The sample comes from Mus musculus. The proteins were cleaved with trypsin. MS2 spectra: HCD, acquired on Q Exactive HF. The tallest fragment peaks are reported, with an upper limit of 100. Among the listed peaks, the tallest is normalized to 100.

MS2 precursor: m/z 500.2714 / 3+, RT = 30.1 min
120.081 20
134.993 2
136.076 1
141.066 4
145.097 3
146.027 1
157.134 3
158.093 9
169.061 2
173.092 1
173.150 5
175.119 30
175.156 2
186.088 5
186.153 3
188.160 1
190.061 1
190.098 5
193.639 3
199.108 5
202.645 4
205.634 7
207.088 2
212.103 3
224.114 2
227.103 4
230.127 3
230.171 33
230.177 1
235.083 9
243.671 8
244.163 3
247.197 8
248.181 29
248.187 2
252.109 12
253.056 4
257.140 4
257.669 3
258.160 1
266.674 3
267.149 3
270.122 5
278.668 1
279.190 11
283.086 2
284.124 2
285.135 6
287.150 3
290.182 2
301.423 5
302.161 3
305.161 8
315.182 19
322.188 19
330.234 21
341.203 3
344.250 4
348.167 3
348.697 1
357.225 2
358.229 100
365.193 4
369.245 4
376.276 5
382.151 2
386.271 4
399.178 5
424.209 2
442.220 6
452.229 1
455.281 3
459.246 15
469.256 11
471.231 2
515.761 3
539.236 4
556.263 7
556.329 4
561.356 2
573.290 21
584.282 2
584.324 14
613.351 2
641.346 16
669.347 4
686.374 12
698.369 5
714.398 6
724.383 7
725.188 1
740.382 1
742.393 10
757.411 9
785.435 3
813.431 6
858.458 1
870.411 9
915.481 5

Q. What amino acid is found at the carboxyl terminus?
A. R (arginine).

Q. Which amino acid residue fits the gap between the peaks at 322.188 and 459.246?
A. Taking the difference yields 137.058, in agreement with histidine (H), residue mass 137.059.

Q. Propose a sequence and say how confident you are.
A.
1. [TMT6plex]-QPEGTALNHFR | 99%

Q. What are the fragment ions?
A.
175.119	y1
322.188	y2
459.246	y3
230.127	y3++
573.290	y4
287.150	y4++
686.374	y5
757.411	y6
858.458	y7
915.481	y8
358.229	b1
455.281	b2
584.324	b3
641.346	b4
742.393	b5
813.431	b6
158.093	y1-NH3
305.161	y2-NH3
442.220	y3-NH3
556.263	y4-NH3
669.347	y5-NH3
740.382	y6-NH3
724.383	b5-H2O
330.234	a1
556.329	a3
613.351	a4
714.398	a5
785.435	a6
145.097	internal TA-CO
173.092	internal TA
199.108	internal PE-CO
224.114	internal NH-CO
227.103	internal PE
252.109	internal NH
257.140	internal HF-CO
284.124	internal PEG
285.135	internal HF
365.193	internal LNH
399.178	internal NHF
120.081	F immonium
230.171	intact tag

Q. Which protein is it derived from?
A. Enhancer of mRNA-decapping protein 4 (Edc4, Q3UJB9), residues 223 to 233.

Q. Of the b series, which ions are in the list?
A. b1, b2, b3, b4, b5 and b6.

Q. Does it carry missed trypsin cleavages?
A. There are none.